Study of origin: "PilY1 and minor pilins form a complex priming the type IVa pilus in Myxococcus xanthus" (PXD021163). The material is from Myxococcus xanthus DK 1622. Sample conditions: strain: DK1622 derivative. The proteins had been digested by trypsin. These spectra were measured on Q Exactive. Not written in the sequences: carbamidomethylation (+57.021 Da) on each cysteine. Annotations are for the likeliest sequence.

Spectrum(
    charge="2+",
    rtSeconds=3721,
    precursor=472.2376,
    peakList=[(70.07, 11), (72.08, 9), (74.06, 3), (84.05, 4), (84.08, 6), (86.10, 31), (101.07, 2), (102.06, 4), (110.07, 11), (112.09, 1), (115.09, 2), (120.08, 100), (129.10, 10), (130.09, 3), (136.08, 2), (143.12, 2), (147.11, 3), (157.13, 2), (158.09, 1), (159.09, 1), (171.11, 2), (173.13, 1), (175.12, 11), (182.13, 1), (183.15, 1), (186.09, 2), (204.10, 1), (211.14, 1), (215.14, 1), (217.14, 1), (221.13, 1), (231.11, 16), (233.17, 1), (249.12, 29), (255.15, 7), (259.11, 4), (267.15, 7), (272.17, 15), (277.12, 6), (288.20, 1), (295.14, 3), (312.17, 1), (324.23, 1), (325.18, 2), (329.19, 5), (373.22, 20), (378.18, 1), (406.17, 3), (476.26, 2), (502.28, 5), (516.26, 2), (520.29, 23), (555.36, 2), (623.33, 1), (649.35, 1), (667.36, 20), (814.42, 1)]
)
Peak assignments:
mz,ion
175.12,y(1)
272.17,y(2)
373.22,y(3)
520.29,y(4)
667.36,y(5)
814.42,y(6)
277.12,b(2)
158.09,y(1)-NH3
255.15,y(2)-NH3
502.28,y(4)-H2O
649.35,y(5)-H2O
325.18,y(5)-H2O²⁺
259.11,b(2)-H2O
406.17,b(3)-H2O
102.06,a(1)
249.12,a(2)
267.15,int(FF-CO)
295.14,int(FF)
70.07,immonium P
74.06,immonium T
84.05,immonium E-H2O
112.09,immonium R-NH3
120.08,immonium F
Peptide: EFFFTPR
Estimated confidence: 0.99
Elemental formula: C47H62N10O11
Precursor mass error: +0.7 ppm
Bonds covered: 6 of 6
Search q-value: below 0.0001
From protein: Uncharacterized protein (MXAN_4211, Q1D4N7)
Observed mass: 942.461 Da
Residues the ladder does not order: none